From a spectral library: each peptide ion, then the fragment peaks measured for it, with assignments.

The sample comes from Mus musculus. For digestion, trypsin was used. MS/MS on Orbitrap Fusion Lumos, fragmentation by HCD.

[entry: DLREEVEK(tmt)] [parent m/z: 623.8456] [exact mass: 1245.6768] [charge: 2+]
MZ	Abund	ion
178.2001	3
201.1235	18	a2
229.1183	6	b2
230.1702	16	cleaved tag
241.1295	2
253.1661	5
259.0927	2	int. EE
269.1247	2
270.1926	2	int. LR
357.2247	1	a3
368.1932	5	b3-NH3
376.2760	15	y1
382.2087	1
385.2198	6	b3
398.1674	3
469.2408	1
473.3289	1
486.2673	2	a4
487.3082	3	y2-H2O
492.2720	2
497.2358	4	b4-NH3
500.2831	1
501.2775	9	y6-NH3²⁺
505.3187	17	y2
509.7905	5	y6²⁺
514.2626	3	b4
528.2780	3	int. LREE
566.3063	1
566.3326	100	y7²⁺
584.3324	2
593.3381	5
598.2822	1
604.3873	17	y3
614.8405	2	parent-H2O²⁺
615.3061	2	a5
615.3337	4	parent-NH3²⁺
626.2783	4	b5-NH3
643.3049	7	b5
715.4192	3	y4-H2O
728.3942	1
733.4297	15	y4
742.3728	2	b6
756.3887	3
774.3994	7
843.4209	3	a7
844.4621	5	y5-H2O
862.4718	24	y5
871.4153	8	b7
872.4556	1
889.4260	16
902.4940	2
956.5061	2
959.5161	2
973.5309	7
974.5287	13
977.5385	12
1001.5462	6	y6-NH3
1017.5208	4
1071.5323	7
1074.5426	6
1088.5576	15
1089.5557	30
1091.5675	15
1092.5647	23
Posterior probability: 99%

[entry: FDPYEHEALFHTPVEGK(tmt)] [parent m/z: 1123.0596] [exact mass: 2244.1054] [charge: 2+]
MZ	Abund	ion
120.0806	6	imm(F)
136.0756	4	imm(Y)
138.0547	4
174.1598	30
178.2005	52
178.2070	9
221.1027	5	int. HT-H2O
230.1698	25	cleaved tag
233.1280	12	int. PY-CO
239.1133	9	int. HT
249.0975	5	int. EH-H2O
261.1229	9	int. PY
267.1087	15	int. EH
285.1342	4	int. FH
320.1349	7	int. HEA-H2O
338.1457	7	int. HEA
355.1406	4
376.2756	15	y1
390.1654	15	int. PYE
396.1513	4	int. EHE
433.2970	29	y2
451.2300	5	int. HEAL
458.1674	4
467.1875	4	int. EHEA
499.2298	4
527.2252	11	int. PYEH
562.3399	19	y3
570.3027	7
587.2086	4
598.2974	7
628.2715	5
652.2593	4	b5
656.2675	18	int. PYEHE
661.4068	6	y4
727.3046	20	int. PYEHEA
740.4504	4	y5-H2O
758.4609	100	y5
761.3267	6	a6
789.3190	9	b6
793.4807	7
815.4815	11
840.3887	12
841.4935	5	y6-H2O
859.5082	36	y6
890.3647	5	a7
918.3624	17	b7
947.4428	4
959.4560	4
978.5576	7	y7-H2O
983.0069	5	y15-H2O²⁺
987.4572	8
989.4001	16	b8
992.0129	9	y15²⁺
996.5684	23	y7
1102.4857	9	b9
1125.6199	4	y8-H2O
1143.6365	18	y8
1249.5604	4	b10
1256.7166	7	y9
1275.6885	7
1327.7579	10	y10
1456.7961	6	y11
1499.2668	4
1850.8016	3
Posterior probability: 99%

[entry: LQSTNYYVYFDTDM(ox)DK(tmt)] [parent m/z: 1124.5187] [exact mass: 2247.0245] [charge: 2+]
MZ	Abund	ion
136.0757	28	imm(Y)
171.0764	6
178.1997	9
198.0874	8
204.1384	5
208.0968	5
216.0980	20
225.1234	11	b2-NH3
230.1702	52	cleaved tag
235.1441	7
242.1499	28	b2
249.1598	6
250.1187	13
263.1393	7
273.2126	9
278.1139	11
281.1248	5
285.1196	8	int. STN-H2O
294.1451	8
299.1379	11
301.2439	7
303.1301	13	int. STN
311.1717	9	b3-H2O
327.1339	9
329.1824	6	b3
334.1402	7
360.1921	8
376.2761	100	y1
379.1616	13	int. TNY
396.1536	6
414.1624	7
426.2027	5	int. YYV
438.1991	9
441.1772	16	int. NYY
448.1831	5
466.1938	17	int. STNY
491.3033	22	y2
509.2360	11
527.2466	6	b5-NH3
574.3404	57	y3-CH4SO
577.2259	14
584.2362	8
638.3384	13	y3
662.3146	6
689.3674	18	y4-CH4SO
753.3660	5	y4
790.4150	51	y5-CH4SO
854.4133	12	y5
905.4419	36	y6-CH4SO
969.4408	10	y6
1052.5101	42	y7-CH4SO
1116.5093	10	y7
1197.5634	6
1215.5736	60	y8-CH4SO
1216.5764	74	y8-CH4SO isotope
1279.5729	15	y8
1280.5757	17	y8 isotope
1314.6425	27	y9-CH4SO
1315.6449	34	y9-CH4SO isotope
1378.6392	5	y9
1379.6448	6	y9 isotope
1477.7057	17	y10-CH4SO
1478.7090	29	y10-CH4SO isotope
1641.7704	8
Posterior probability: 99%